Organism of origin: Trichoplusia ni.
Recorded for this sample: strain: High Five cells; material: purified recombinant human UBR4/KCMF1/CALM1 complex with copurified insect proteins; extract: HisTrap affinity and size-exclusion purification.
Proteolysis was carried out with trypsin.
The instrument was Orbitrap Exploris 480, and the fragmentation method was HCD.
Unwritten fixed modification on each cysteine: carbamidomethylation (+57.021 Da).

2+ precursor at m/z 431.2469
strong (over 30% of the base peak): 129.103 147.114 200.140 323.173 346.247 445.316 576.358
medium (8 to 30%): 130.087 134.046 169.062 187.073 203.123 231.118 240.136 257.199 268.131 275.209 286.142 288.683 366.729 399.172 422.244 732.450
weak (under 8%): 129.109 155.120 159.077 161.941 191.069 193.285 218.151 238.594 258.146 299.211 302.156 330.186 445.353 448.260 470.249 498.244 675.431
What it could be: {"EGVMVAKK": "confident, 99%"}
PTMs: none; Monoisotopic mass: 860.4790 Da; Error: +0.3 ppm; Explained intensity: 84%; Bond coverage: 7 of 7; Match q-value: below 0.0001; Precursor neutral mass: 860.479 Da; Order not fixed by the main ion series: none
Peak labels: [(129.103, "y1-H2O"), (130.087, "y1-NH3"), (147.114, "y1"), (159.077, "a2"), (169.062, "b2-H2O"), (187.073, "b2"), (200.140, "internal AK"), (203.123, "internal VM-CO"), (231.118, "internal VM"), (257.199, "y2-H2O"), (258.146, "a3"), (268.131, "b3-H2O"), (275.209, "y2"), (286.142, "b3"), (288.683, "y5++"), (299.211, "internal VAK"), (302.156, "internal MVA"), (330.186, "internal VMV"), (346.247, "y3"), (366.729, "y7++"), (399.172, "b4-H2O"), (422.244, "parent-H2O++"), (445.316, "y4"), (498.244, "b5-H2O"), (576.358, "y5"), (675.431, "y6"), (732.450, "y7")]